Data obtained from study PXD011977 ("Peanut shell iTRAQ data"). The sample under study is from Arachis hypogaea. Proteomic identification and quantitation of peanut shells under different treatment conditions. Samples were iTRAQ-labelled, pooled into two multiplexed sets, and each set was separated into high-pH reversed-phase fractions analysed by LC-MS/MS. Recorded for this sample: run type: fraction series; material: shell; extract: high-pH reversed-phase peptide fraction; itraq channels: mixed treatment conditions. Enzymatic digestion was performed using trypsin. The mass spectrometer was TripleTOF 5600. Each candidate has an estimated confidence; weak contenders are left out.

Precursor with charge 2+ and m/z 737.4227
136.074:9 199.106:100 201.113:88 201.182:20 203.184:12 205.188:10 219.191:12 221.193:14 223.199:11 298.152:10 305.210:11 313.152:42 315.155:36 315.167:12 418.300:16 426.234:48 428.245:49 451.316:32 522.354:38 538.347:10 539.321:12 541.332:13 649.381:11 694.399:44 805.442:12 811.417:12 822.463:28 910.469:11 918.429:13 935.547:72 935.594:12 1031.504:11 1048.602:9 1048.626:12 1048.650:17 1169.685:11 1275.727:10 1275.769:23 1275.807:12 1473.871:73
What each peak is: 136.07 immonium Y, 418.30 b1, 451.32 y1, 1473.87 precursor
Suggested sequence: [iTRAQ8plex]-LAELYEK[iTRAQ8plex]
Assignment confidence: tentative, 50%
Also possible: something unlisted [tentative, 50%]